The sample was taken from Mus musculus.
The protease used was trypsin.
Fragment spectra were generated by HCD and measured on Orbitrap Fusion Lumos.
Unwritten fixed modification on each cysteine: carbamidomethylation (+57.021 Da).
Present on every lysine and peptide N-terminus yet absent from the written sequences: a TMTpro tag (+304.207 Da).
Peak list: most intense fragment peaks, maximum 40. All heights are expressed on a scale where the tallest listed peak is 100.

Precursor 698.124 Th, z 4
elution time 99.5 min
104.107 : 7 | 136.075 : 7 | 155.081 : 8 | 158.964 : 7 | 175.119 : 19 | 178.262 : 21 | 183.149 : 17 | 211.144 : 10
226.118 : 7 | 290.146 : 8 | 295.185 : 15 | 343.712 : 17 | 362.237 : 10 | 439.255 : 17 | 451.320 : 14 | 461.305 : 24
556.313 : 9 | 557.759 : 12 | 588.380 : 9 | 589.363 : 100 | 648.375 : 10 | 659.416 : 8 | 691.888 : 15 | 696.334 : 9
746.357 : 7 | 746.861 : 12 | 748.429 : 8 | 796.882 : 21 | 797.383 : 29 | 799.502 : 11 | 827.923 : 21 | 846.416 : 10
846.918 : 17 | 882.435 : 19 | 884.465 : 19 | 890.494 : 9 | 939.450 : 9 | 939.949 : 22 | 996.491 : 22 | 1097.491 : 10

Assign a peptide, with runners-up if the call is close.
GVQPLLDAVTTYLPSPEEREDR (0.99)

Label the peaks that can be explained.
589.363 = b3+ | 797.383 = y13++ isotope | 461.305 = b2+ | 796.882 = y13++ | 175.119 = y1+ | 439.255 = internal PLLD | 846.918 = y14++ isotope | 557.759 = y9++ | 799.502 = b5+ | 362.237 = b1+ | 1097.491 = y9-NH3+ | 846.416 = y14++ | 696.334 = internal PSPEER | 939.450 = y16++ | 290.146 = y2+ | 136.075 = Y immonium | 746.357 = y12++

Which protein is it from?
Ribosome-releasing factor 2, mitochondrial (Gfm2, Q8R2Q4), residues 337 to 358.

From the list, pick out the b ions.
b1, b2, b3 and b5.